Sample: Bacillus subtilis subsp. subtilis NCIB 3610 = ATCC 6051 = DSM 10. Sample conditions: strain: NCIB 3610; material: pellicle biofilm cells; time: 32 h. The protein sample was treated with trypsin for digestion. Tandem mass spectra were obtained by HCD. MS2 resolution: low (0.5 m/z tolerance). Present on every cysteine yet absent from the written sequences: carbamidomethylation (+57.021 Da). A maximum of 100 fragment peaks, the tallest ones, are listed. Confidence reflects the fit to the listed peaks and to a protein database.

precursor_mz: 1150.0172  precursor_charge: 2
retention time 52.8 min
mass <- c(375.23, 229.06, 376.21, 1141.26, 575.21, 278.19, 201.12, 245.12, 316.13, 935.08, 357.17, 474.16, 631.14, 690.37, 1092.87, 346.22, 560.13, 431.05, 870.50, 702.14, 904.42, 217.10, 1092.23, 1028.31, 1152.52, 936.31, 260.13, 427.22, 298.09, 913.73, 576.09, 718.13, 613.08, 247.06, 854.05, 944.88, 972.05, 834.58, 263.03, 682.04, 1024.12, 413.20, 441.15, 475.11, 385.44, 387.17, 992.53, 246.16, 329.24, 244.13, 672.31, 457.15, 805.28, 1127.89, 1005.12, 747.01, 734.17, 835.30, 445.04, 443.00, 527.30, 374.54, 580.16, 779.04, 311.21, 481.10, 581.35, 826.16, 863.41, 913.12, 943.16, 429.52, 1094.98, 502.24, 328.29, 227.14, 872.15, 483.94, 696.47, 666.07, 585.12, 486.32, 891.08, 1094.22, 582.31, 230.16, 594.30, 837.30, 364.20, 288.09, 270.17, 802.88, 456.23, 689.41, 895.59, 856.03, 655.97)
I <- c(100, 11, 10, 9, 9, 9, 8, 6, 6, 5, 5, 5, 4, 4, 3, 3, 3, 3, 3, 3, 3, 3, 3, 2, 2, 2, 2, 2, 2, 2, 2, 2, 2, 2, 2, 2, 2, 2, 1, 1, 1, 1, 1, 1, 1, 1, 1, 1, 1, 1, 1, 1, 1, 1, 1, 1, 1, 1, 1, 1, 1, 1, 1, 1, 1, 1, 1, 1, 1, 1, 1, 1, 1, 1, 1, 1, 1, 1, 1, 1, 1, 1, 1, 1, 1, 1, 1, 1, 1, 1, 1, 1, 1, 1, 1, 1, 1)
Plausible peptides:
1) DEADEAATSAMRDVFDTVPMK (0.99)
Calculated mass: 2298.0144 Da; Intensity explained: 61%; Cleavages seen: 12 of 20; Protein's organism: Bacillus subtilis; Residues whose order the peaks leave open: D1-E2, T8-M11, R12-F15, M20-K21
Peak identities: 217.10 = a2, 245.12 = b2, 260.13 = y2-H2O, 278.19 = y2, 316.13 = b3, 357.17 = y3-H2O, 375.23 = y3, 376.21 = y3 13C, 431.05 = b4, 474.16 = y4, 475.11 = y4 13C, 560.13 = b5, 575.21 = y5, 576.09 = y5 13C, 631.14 = b6, 690.37 = y6, 702.14 = b7, 870.50 = y16++, 935.08 = y17++, 1092.23 = b11, 1141.26 = parent-H2O++